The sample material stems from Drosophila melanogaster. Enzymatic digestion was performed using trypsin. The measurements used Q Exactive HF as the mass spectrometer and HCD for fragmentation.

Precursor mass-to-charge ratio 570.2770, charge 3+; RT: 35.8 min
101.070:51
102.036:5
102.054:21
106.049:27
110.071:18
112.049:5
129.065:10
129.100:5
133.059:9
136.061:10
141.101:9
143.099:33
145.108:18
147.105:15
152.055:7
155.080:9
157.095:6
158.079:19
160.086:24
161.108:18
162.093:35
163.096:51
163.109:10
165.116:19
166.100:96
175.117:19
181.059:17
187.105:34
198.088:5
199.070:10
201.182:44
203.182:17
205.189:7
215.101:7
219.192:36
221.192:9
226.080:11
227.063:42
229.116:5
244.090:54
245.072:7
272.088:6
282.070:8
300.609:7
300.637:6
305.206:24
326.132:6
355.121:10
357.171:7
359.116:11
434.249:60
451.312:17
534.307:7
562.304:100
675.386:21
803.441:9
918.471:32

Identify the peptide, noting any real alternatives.
(+304.21)-EQIQDVEDQDVS (confidence 0.99)

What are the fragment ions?
b2: 562.304
b1: 434.249
imm Q: 101.070
y2-18: 187.105
b5: 918.471
y1: 106.049
whole tag: 305.206
b3: 675.386
imm E: 102.054
internal DQD: 359.116
b4: 803.441
a2: 534.307
internal IQD: 357.171